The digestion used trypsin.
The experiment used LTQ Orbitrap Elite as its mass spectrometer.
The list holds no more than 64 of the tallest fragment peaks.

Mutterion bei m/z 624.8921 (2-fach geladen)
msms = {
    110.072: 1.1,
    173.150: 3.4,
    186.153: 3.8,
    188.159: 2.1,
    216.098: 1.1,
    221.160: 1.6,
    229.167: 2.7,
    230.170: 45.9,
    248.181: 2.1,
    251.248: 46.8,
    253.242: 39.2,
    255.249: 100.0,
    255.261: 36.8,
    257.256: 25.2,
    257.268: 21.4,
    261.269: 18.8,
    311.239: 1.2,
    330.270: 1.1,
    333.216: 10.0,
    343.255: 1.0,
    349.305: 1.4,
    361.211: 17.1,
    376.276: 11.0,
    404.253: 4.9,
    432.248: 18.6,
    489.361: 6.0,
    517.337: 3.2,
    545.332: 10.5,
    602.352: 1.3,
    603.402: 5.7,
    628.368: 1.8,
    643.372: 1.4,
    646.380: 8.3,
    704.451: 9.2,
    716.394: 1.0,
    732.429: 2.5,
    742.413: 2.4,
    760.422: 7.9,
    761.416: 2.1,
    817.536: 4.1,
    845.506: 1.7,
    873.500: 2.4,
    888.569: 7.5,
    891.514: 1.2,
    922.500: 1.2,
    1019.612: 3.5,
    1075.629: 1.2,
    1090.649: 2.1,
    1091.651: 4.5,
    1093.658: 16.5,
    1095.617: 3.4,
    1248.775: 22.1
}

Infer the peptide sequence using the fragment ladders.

The neutral mass calculated from the precursor m/z 624.8921 and charge 2+ is 1247.770 Da.

y series from the C-terminal end, starting value H2O + H+ (19.018):
y1 376.276: +357.258 = K(+229.16)
y2 489.361: +113.085 = L/I
y3 603.402: +114.041 = N
y4 704.451: +101.049 = T
y5 817.536: +113.085 = L/I
y6 888.569: +71.033 = A
Remaining mass between the last y ion and MH+: 360.21 = M with the terminal +229.16

Stepping through the b ions from the N-terminus, beginning from a proton (1.007):
b1 361.211: +360.204 = M with the terminal +229.16
b2 432.248: +71.037 = A
b3 545.332: +113.084 = L/I
b4 646.380: +101.048 = T
b5 760.422: +114.042 = N
b6 873.500: +113.078 = L/I
How far from the last b ion to MH+ minus water? 357.27 = K(+229.16)

Peptide matched to the spectrum: [TMT6plex]-MALTNLK[TMT6plex], computed mass 1247.768 Da. Note that the steps do not separate L from I.

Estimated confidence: 99%
Peaks accounted for: 230.170 (tag ion), 333.216 (a1), 361.211 (b1), 376.276 (y1), 404.253 (a2), 432.248 (b2), 489.361 (y2), 517.337 (a3), 545.332 (b3), 603.402 (y3), 628.368 (b4-H2O), 646.380 (b4), 704.451 (y4), 732.429 (a5), 742.413 (b5-H2O), 760.422 (b5), 817.536 (y5), 845.506 (a6), 873.500 (b6), 888.569 (y6), 1248.775 (parent)